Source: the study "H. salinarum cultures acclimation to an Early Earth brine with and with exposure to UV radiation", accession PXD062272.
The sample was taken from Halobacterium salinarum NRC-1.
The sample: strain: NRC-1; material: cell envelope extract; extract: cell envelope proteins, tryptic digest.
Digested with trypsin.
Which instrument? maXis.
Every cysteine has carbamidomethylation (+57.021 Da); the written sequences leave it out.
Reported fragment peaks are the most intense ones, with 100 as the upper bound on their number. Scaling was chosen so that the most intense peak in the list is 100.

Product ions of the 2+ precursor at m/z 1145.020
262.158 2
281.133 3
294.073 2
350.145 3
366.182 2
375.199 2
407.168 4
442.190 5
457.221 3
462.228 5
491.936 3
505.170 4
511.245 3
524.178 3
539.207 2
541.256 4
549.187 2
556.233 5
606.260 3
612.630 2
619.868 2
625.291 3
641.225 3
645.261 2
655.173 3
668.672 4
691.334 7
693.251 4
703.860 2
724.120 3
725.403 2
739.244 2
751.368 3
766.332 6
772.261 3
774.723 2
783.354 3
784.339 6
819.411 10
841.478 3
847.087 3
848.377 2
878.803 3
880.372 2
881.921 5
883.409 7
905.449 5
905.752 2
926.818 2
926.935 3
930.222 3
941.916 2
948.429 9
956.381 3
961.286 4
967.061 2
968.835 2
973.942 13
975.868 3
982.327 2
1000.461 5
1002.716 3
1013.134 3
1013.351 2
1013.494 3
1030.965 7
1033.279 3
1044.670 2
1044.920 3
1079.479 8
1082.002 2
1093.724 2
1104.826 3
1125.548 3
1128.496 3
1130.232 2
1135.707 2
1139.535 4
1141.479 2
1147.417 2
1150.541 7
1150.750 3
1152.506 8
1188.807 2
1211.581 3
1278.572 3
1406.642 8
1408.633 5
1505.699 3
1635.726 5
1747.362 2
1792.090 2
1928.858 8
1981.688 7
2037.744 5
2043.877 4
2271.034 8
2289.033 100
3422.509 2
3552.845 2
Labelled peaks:
375.199	y(3)
462.228	y(4)
691.334	y(6)
819.411	y(7)
948.429	y(8)
1079.479	y(9)
1278.572	y(11)
1406.642	y(12)
1505.699	y(13)
881.921	y(15)++
973.942	y(17)++
1030.965	y(18)++
784.339	b(7)
883.409	b(8)
1139.535	b(10)
1928.858	y(17)-H2O
2043.877	y(18)-NH3
766.332	b(7)-H2O
2289.033	precursor
442.190	internal PSQE
Best match: EVNPSQEVQQAMEQQTSAER
Probability correct: 99%
PTMs: none; Formula: C91H149N29O38S; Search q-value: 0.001; Organism: Halobacterium salinarum